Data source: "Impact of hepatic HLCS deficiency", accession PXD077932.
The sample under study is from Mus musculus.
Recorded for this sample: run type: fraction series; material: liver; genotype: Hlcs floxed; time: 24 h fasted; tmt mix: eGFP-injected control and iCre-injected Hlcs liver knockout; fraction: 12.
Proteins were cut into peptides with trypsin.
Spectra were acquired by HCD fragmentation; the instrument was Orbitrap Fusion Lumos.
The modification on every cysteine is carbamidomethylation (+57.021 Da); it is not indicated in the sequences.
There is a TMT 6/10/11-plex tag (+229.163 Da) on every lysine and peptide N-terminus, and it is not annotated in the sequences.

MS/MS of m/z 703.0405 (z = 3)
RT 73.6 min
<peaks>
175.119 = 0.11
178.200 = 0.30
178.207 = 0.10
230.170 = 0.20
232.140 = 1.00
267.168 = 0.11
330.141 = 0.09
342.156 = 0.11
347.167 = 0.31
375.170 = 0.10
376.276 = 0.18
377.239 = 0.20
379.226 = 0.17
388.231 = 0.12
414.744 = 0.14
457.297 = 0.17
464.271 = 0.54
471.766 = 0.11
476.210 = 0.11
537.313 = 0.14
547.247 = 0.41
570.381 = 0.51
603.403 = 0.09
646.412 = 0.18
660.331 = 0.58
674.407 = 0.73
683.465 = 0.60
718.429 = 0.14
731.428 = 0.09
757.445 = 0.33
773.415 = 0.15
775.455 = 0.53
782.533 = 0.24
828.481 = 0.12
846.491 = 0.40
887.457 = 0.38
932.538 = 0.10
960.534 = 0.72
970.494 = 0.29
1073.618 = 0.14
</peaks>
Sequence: FSPLTANLM[Oxidation]NLLAEN[Deamidated]GR (prob. 99%)
Modified residues: oxidation on M9 and deamidation on N15
Monoisotopic mass: 2106.0982 Da
Intensity explained: 70%
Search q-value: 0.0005
Organism: Mus musculus
Peaks accounted for: 175.12 (y1), 230.17 (whole tag), 232.14 (y2), 330.14 (y3-NH3), 347.17 (y3), 375.17 (NLM[Oxidation] internal), 377.24 (b1), 464.27 (b2), 476.21 (y4), 547.25 (y5), 646.41 (a4), 660.33 (y6), 674.41 (b4), 757.45 (b5-H2O), 773.42 (y7), 775.46 (b5), 828.48 (b6-H2O), 846.49 (b6), 887.46 (y8), 932.54 (a7), 960.53 (b7), 970.49 (y9-CH4SO), 1073.62 (b8)